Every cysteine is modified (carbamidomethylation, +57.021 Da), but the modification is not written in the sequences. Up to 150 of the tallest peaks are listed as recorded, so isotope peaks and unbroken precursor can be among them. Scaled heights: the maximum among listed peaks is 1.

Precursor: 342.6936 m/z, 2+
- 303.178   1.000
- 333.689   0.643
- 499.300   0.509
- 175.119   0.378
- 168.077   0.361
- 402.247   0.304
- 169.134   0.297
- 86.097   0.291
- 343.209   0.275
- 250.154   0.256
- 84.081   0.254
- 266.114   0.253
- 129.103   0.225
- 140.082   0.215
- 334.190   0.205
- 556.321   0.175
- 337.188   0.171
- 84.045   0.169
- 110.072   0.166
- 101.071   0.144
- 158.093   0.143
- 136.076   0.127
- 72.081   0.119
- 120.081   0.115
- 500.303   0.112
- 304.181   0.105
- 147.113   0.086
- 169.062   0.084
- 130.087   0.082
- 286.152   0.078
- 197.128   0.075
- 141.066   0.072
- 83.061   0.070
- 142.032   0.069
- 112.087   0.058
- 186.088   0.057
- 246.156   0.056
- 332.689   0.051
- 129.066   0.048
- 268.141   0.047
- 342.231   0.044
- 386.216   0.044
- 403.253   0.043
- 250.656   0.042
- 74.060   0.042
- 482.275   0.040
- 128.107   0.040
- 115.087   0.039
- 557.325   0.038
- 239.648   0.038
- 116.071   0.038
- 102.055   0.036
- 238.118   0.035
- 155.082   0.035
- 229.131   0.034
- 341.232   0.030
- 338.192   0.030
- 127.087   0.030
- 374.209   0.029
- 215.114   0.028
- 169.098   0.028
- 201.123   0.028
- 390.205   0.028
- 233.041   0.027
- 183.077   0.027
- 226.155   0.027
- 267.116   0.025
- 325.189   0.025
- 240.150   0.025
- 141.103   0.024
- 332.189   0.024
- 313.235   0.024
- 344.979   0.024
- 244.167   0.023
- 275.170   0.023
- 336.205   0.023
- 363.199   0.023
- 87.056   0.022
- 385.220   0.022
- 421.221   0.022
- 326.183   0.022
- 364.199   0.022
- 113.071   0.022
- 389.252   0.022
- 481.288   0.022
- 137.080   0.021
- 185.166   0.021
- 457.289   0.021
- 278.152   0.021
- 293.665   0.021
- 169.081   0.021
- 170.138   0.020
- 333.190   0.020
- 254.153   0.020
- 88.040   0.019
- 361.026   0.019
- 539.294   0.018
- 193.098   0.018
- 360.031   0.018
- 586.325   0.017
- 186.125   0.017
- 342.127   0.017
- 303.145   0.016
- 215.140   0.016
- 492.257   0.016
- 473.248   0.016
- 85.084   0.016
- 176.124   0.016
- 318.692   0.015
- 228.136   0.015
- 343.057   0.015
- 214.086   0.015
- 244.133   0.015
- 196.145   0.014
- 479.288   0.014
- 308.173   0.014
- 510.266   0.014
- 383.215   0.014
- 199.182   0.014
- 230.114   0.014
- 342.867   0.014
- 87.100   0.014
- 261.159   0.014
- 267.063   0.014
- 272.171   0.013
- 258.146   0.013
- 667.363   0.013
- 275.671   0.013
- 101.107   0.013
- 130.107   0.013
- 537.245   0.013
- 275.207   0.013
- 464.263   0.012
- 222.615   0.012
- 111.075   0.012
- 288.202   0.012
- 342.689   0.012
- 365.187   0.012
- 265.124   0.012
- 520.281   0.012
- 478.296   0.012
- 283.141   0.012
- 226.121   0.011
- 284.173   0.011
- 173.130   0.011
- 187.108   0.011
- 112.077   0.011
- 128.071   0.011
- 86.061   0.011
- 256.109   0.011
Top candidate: QGPVGAR, 99%
Source protein: Collagen IV NC1 domain-containing protein (692625, A0A8R2M9X2)
Location: 837-843
Measured neutral mass: 683.373 Da
Order not fixed by the main ion series: none
Matched peaks: y1 +R at 175.119, y2 +A at 246.156, y3 +G at 303.178, y4 +V at 402.247, y5 +P at 499.300, y5(2+) at 250.154, y6 +G at 556.321, b2 +QG at 186.088, b3 +P at 283.141, b6 +VGA at 510.266, y2-NH3 at 229.131, y3-NH3 at 286.152, y4-NH3 at 385.220, y5-NH3 at 482.275, y6-NH3 at 539.294, b2-H2O at 168.077, b2-NH3 at 169.062, b3-NH3 at 266.114, b4-NH3 at 365.187, b5-H2O at 421.221, b6-H2O at 492.257, a1 at 101.071, a2 at 158.093, parent-H2O(2+) at 333.689, internal-GP-CO at 127.087, internal-GA at 129.066, internal-GP at 155.082, internal-PV-CO at 169.134, internal-PV at 197.128, internal-VGA at 228.136, internal-PVGA at 325.189, Imm-V at 72.081, Imm-Q-NH3 at 84.045, Imm-R-NH3 at 112.087, b2-H2O isotope at 169.081, internal-PV-CO isotope at 170.138, y1 isotope at 176.124, y5(2+) isotope at 250.656, b3-NH3 isotope at 267.116, y3 isotope at 304.181, parent-H2O(2+) isotope at 334.190, y4 isotope at 403.253, y5 isotope at 500.303, y6 isotope at 557.325

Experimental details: The specimen is from Bombyx mori. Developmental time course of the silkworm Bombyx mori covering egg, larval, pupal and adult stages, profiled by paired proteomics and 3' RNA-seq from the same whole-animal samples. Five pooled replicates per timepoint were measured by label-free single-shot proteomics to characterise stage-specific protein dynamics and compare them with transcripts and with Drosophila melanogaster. Recorded for this sample: material: whole animal; time: pupa, day 3 post-pupation; stage: pupa. Digestion of the proteins employed trypsin. Data were collected with HCD fragmentation on Orbitrap Exploris 480.